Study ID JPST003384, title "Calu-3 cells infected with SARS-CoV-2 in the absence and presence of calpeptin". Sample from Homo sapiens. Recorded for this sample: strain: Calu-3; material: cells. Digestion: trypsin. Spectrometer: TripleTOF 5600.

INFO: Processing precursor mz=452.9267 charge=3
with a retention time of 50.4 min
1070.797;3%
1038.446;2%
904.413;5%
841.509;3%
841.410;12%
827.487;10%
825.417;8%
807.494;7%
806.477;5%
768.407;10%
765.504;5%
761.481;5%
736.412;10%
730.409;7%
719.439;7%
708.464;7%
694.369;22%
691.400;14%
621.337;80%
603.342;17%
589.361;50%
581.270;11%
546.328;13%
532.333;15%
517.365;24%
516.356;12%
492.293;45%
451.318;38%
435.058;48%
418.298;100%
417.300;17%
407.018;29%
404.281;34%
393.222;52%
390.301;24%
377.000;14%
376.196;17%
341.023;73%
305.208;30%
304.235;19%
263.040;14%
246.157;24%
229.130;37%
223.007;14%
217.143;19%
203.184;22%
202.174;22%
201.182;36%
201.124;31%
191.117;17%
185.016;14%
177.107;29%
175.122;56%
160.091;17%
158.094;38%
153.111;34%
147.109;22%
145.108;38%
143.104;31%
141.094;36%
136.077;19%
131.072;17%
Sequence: (itraq8)-LNGFEVFAR 90%
Mods: an iTRAQ 8-plex tag on the N-terminus; Precursor mass error: +5.8 ppm; Share of listed intensity explained: 37%; Cleavages seen: 8 of 8; Neutral mass: 1355.758 Da; Residues the ladder does not order: none
Identified fragments: 418.298 b1 | 621.337 y5 | 175.122 y1 | 393.222 y3 | 589.361 b3 | 492.293 y4 | 158.094 y1-NH3 | 229.130 y2-NH3 | 246.157 y2 | 390.301 a1 | 376.196 y3-NH3 | 532.333 b2 | 768.407 y6 | 825.417 y7